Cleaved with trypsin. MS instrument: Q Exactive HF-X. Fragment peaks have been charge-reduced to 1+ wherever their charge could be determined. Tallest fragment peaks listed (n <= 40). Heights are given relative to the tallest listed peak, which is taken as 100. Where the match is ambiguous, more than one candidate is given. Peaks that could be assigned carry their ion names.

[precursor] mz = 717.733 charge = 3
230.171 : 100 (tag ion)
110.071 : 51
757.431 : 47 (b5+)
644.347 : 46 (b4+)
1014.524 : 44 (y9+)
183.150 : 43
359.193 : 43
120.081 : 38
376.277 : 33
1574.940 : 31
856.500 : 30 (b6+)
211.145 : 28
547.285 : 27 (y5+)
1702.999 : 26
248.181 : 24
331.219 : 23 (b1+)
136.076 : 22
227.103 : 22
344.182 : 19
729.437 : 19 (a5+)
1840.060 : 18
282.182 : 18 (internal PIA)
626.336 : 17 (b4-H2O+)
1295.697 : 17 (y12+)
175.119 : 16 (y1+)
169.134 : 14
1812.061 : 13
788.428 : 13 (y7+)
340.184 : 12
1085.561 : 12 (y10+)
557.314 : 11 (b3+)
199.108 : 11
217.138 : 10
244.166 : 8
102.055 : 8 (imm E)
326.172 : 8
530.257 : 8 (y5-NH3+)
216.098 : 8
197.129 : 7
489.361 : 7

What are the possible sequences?
#1 (tmt)-TPESIVPIAPELQPSTSR, probability 99%

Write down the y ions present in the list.
y1, y5, y7, y9, y10 and y12.

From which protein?
Mediator of DNA damage checkpoint protein 1 (MDC1, Q14676), residues 1567 to 1584.

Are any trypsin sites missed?
It has none.